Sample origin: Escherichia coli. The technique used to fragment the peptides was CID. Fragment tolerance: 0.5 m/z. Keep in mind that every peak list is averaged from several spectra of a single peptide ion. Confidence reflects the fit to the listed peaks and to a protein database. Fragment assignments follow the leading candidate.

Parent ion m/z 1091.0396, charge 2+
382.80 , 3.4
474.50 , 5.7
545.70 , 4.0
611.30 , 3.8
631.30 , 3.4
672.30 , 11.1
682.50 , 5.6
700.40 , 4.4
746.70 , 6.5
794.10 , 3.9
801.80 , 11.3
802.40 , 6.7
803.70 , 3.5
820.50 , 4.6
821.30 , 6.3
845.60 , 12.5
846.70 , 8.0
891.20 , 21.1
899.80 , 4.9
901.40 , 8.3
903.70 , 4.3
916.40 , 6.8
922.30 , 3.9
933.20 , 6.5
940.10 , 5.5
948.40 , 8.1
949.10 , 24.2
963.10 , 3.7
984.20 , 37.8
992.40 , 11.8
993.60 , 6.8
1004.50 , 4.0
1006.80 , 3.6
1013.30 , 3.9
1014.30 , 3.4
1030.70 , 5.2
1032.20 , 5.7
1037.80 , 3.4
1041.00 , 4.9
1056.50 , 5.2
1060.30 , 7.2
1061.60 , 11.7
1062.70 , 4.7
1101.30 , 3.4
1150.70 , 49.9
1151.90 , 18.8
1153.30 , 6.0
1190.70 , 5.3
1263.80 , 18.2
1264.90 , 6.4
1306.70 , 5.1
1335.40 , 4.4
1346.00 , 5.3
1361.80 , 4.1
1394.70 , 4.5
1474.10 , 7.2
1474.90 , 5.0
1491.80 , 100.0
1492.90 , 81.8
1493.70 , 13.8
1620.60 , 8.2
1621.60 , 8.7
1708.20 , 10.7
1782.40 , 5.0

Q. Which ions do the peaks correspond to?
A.
- 474.50: y4
- 672.30: b6-H2O
- 682.50: y6
- 746.70: y13++
- 845.60: y7
- 846.70: y7 isotope
- 891.20: y15++
- 901.40: b8-NH3
- 948.40: y16++
- 984.20: y17++
- 992.40: y8
- 993.60: y8 isotope
- 1061.60: y9-H2O
- 1150.70: y10
- 1263.80: y11
- 1264.90: y11 isotope
- 1394.70: y12
- 1491.80: y13
- 1492.90: y13 isotope

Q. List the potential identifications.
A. TLADC[+57.0215]EPMLASFYHATLLK
Certainty: secure, 99%

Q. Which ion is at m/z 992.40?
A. m/z 992.40, ion y8, the last 8 residues (FYHATLLK), charge 1+.

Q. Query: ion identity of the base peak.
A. Assignment for m/z 1491.80: y13, i.e. the last 13 residues (PMLASFYHATLLK), charge 1+.

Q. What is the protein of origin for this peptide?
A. Serine acetyltransferase (cysE, P0A9D4), residues 19 to 37.

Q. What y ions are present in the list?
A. y4, y6, y7, y8, y10, y11, y12, y13, y15, y16 and y17.